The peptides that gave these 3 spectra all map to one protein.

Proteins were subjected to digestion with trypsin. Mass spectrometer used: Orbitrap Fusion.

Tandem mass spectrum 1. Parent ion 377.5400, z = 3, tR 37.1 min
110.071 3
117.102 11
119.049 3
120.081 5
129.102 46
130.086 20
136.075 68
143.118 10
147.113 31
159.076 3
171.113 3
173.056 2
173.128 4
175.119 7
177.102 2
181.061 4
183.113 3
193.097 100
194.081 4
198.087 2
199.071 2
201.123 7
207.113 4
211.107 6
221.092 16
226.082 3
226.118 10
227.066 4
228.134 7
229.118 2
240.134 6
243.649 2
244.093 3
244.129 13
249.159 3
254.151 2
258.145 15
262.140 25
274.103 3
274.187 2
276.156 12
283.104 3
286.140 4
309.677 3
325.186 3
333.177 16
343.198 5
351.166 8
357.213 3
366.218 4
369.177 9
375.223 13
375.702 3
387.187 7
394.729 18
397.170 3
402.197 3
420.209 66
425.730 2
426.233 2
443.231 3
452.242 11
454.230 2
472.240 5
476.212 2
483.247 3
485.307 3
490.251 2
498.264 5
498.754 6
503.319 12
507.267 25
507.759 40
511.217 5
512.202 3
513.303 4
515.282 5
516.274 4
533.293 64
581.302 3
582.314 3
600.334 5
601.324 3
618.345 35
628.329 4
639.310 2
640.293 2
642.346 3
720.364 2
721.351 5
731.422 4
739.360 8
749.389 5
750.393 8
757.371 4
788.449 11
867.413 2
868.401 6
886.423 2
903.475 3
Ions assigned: 147.113 y1, 276.156 y2, 375.223 y3, 503.319 y4, 618.345 y5, 309.677 y5++, 731.422 y6, 366.218 y6++, 788.449 y7, 394.729 y7++, 903.475 y8, 452.242 y8++, 516.274 y9++, 228.134 b2, 129.102 y1-H2O, 130.086 y1-NH3, 258.145 y2-H2O, 357.213 y3-H2O, 485.307 y4-H2O, 243.649 y4-NH3++, 600.334 y5-H2O, 601.324 y5-NH3, 507.267 y9-H2O++, 507.759 y9-NH3++, 211.107 b2-NH3, 739.360 b7-NH3, 286.140 int DGI, 343.198 int DKV, 472.240 int DKVE
Shortlist:
- VQDGIDKVEK, probability 99%

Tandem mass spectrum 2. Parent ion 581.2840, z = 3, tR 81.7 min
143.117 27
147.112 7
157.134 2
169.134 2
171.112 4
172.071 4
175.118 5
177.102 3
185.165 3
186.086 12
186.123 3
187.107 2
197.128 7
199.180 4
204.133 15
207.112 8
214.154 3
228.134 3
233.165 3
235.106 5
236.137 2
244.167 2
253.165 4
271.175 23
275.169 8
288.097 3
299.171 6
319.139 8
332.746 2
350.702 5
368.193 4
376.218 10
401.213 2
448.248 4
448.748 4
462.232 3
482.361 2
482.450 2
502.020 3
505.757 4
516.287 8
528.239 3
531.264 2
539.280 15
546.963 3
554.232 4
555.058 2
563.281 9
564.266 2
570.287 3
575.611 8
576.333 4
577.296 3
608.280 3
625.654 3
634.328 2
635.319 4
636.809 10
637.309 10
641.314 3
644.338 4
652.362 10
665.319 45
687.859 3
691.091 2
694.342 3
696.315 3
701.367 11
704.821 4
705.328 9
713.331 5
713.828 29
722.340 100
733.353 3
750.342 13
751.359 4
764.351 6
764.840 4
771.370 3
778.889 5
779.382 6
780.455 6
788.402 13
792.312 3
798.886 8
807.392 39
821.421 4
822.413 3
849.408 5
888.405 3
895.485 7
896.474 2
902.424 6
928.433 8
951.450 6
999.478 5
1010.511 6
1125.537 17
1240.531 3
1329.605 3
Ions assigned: 147.112 y1, 204.133 y2, 275.169 y3, 376.218 y4, 539.280 y5, 652.362 y6, 780.455 y7, 895.485 y8, 448.248 y8++, 1010.511 y9, 505.757 y9++, 1125.537 y10, 563.281 y10++, 636.809 y11++, 665.319 y12++, 722.340 y13++, 778.889 y14++, 807.392 y15++, 186.086 b3, 299.171 b4, 186.123 y2-H2O, 187.107 y2-NH3, 713.331 y13-H2O++, 713.828 y13-NH3++, 798.886 y15-NH3++, 271.175 a4, 575.611 precursor-NH3+++, 143.117 int GI-CO, 171.112 int GI, 172.071 int NG, 228.134 int IN, 319.139 int NGF, 448.748 y8++ iso1, 637.309 y11++ iso1
Shortlist:
- GAGINGFDDDKLYTAGK, probability 99%

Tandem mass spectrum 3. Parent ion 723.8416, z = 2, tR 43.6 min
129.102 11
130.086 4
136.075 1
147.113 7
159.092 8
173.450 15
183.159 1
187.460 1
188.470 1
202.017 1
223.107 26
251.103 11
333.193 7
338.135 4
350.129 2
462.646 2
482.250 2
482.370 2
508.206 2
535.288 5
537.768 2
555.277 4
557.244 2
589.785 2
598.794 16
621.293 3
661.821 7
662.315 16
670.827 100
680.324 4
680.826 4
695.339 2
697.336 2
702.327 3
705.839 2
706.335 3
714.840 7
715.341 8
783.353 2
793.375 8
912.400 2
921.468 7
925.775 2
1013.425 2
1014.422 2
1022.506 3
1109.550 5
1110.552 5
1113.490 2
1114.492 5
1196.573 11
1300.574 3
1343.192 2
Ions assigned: 147.113 y1, 333.193 y2, 535.288 y4, 793.375 y6, 921.468 y7, 1022.506 y8, 1109.550 y9, 555.277 y9++, 1196.573 y10, 598.794 y10++, 680.324 y11++, 251.103 b2, 338.135 b3, 783.353 b7, 912.400 b8, 1114.492 b10, 1300.574 b11, 129.102 y1-H2O, 130.086 y1-NH3, 589.785 y10-H2O++, 508.206 b5-H2O, 223.107 a2, 714.840 precursor-H2O++, 136.075 Y immonium, 159.092 W immonium, 680.826 y11++ iso1, 715.341 precursor-H2O++ iso1, 1110.552 y9 iso1
Shortlist:
- SYSSTKEETTWK, probability 99%

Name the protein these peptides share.
Cell wall-binding repeat protein (CLOSTASPAR_01069, C0CVR6, [Clostridium] asparagiforme).

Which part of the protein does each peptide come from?
GAGINGFDDDKLYTAGK (406-422), VQDGIDKVEK (459-468), SYSSTKEETTWK (469-480).

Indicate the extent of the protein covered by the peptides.
Of 534 residues, they cover 39 (7%).